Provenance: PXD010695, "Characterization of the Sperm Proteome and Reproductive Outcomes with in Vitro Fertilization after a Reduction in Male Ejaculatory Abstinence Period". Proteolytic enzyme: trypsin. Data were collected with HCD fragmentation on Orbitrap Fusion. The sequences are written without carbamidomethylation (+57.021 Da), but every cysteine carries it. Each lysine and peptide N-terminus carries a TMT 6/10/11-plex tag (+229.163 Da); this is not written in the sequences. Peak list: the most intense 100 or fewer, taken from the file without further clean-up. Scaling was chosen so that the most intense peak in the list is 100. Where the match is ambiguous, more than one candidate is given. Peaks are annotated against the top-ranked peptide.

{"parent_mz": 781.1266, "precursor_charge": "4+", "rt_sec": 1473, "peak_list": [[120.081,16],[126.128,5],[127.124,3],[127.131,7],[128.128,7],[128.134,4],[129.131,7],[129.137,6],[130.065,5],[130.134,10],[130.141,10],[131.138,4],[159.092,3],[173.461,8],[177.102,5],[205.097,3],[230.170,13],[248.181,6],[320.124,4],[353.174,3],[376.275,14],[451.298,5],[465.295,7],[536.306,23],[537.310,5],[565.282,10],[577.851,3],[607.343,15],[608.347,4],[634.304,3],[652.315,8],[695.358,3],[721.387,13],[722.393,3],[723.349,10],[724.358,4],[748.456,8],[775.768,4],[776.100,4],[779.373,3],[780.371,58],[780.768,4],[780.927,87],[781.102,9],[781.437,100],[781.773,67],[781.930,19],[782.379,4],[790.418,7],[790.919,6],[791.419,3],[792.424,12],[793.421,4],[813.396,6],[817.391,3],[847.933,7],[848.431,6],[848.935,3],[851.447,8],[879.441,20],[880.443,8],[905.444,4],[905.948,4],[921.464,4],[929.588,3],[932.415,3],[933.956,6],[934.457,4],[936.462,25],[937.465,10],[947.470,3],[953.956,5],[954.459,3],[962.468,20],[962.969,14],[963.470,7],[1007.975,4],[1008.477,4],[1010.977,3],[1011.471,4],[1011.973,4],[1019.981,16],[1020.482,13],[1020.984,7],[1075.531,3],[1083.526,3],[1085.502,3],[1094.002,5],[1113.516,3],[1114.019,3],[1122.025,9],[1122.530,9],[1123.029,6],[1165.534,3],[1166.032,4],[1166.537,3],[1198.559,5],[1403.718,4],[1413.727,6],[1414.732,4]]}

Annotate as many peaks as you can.
120.081 (F immonium); 126.128 (reporter); 127.124 (reporter); 127.131 (reporter); 128.128 (reporter); 128.134 (reporter); 129.131 (reporter); 129.137 (reporter); 130.134 (reporter); 130.141 (reporter); 131.138 (reporter); 159.092 (W immonium); 177.102 (int GF-CO); 205.097 (int GF); 230.170 (whole tag); 320.124 (int GFD); 376.275 (y1); 536.306 (y2); 537.310 (y2 M+1); 565.282 (b3); 607.343 (y3); 608.347 (y3 M+1); 634.304 (b4-H2O); 652.315 (b4); 695.358 (a5); 721.387 (y4); 722.393 (y4 M+1); 723.349 (b5); 724.358 (b5 M+1); 790.418 (y9^2); 790.919 (y9^2 M+1); 791.419 (y9^2 M+2); 792.424 (y5); 793.421 (y5 M+1); 847.933 (y10^2); 848.431 (y10^2 M+1); 848.935 (y10^2 M+2); 851.447 (a7); 879.441 (b7); 880.443 (b7 M+1); 905.444 (y11^2); 905.948 (y11^2 M+1); 921.464 (y6); 933.956 (y12^2); 934.457 (y12^2 M+1); 936.462 (b8); 937.465 (b8 M+1); 953.956 (y13-NH3^2); 954.459 (y13-NH3^2 M+1); 962.468 (y13^2); 962.969 (y13^2 M+1); 963.470 (y13^2 M+2); 1007.975 (b16^2); 1008.477 (b16^2 M+1); 1010.977 (y14-H2O^2); 1011.471 (y14-H2O^2 M+1); 1011.973 (y14-H2O^2 M+2); 1019.981 (y14^2); 1020.482 (y14^2 M+1); 1020.984 (y14^2 M+2); 1083.526 (b9); 1122.025 (y16^2); 1122.530 (y16^2 M+1); 1123.029 (y16^2 M+2); 1165.534 (b18^2); 1166.032 (b18^2 M+1); 1166.537 (b18^2 M+2); 1198.559 (b10)

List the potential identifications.
1. GYDSAGVGFDGGN[+0.9840]DKDWEANACK - 98%

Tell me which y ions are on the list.
y1, y2, y3, y4, y5, y6, y9, y10, y11, y12, y13, y14 and y16.

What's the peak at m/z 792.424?
Peak m/z 792.424 -> y5: the last 5 residues (ANACK), charge 1+.

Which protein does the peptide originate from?
Glutamine--fructose-6-phosphate aminotransferase [isomerizing] 1 (GFPT1, Q06210), residues 34 to 56.

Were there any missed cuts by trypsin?
The peptide has 1, after K15.